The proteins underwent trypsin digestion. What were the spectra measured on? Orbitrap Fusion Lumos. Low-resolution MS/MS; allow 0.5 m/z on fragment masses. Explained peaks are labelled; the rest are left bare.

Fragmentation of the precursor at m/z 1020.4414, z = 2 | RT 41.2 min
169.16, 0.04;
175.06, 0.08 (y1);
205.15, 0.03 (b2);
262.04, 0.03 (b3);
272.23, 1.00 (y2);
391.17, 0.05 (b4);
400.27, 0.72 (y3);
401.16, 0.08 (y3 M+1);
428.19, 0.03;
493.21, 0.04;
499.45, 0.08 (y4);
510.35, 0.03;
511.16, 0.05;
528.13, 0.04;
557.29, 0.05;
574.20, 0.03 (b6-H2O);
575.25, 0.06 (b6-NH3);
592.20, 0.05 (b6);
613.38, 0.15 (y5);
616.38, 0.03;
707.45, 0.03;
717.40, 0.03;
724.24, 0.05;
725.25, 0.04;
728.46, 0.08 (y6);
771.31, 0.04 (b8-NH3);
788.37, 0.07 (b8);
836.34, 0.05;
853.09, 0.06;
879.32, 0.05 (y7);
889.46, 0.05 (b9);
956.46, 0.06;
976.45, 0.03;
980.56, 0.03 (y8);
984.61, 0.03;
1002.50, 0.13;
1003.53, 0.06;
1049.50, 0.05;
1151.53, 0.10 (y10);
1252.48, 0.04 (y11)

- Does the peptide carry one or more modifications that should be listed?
  Yes, this peptide has oxidation on M2 and trioxidation on C13.

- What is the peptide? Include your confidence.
  GM(+15.99)GESNPVTGNTC(+47.98)DNVKPR
How sure: 90%

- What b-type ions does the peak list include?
  b2, b3, b4, b6, b8 and b9.

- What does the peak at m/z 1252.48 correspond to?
  That peak, m/z 1252.48, is y11: the last 11 residues (TGNTCDNVKPR), charge 1+.

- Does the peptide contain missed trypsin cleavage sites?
  Count: 0.